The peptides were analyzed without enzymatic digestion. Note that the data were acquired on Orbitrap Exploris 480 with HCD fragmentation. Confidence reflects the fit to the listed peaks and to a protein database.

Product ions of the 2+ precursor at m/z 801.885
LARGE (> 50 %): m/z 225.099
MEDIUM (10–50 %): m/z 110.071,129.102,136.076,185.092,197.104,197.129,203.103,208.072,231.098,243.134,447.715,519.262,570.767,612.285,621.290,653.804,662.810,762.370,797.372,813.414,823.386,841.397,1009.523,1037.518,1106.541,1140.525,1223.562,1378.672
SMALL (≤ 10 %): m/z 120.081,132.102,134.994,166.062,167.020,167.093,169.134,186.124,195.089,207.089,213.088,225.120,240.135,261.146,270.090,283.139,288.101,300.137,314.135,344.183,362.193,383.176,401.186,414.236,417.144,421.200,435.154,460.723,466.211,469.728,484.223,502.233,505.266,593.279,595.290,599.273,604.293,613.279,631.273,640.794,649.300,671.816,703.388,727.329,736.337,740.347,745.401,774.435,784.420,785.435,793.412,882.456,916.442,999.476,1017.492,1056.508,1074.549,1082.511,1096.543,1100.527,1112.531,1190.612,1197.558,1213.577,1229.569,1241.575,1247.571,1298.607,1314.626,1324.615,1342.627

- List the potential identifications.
  1. SHPRDFTPVCTTEL: secure

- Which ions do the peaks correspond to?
  y1: 132.102
y2: 261.146
y3: 362.193
y7: 762.370
y12: 1378.672
b2: 225.099
b5: 593.279
b6: 740.347
b7: 841.397
b7 2+: 421.200
b8 2+: 469.728
b9: 1037.518
b9 2+: 519.262
b10: 1140.525
b10 2+: 570.767
b11: 1241.575
b11 2+: 621.290
b12: 1342.627
b12 2+: 671.816
b13 2+: 736.337
y2-H2O: 243.134
y3-H2O: 344.183
b2-H2O: 207.089
b7-H2O: 823.386
b8-H2O 2+: 460.723
b11-H2O: 1223.562
b11-H2O 2+: 612.285
b12-H2O: 1324.615
b12-H2O 2+: 662.810
b13-H2O 2+: 727.329
a2: 197.104
a9: 1009.523
a10: 1112.531
a11: 1213.577
a12: 1314.626
internal-PV-CO: 169.134
internal-TT-H2O: 185.092
internal-PV: 197.129
internal-TT: 203.103
internal-TE-H2O: 213.088
internal-TE: 231.098
internal-PVC: 300.137
internal-TPVC: 401.186
internal-CTTE: 435.154
internal-PVCTT: 502.233
internal-PVCTTE: 631.273
Imm-H: 110.071
Imm-F: 120.081

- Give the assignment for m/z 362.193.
  For m/z 362.193, the assignment is y3: the last 3 residues (TEL), charge 1+.

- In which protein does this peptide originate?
  Peroxiredoxin-6 (PRDX6, P30041, Homo sapiens), residues 38 to 51.

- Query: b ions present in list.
  b2, b5, b6, b7, b8, b9, b10, b11, b12 and b13.

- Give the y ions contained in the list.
  y1, y2, y3, y7 and y12.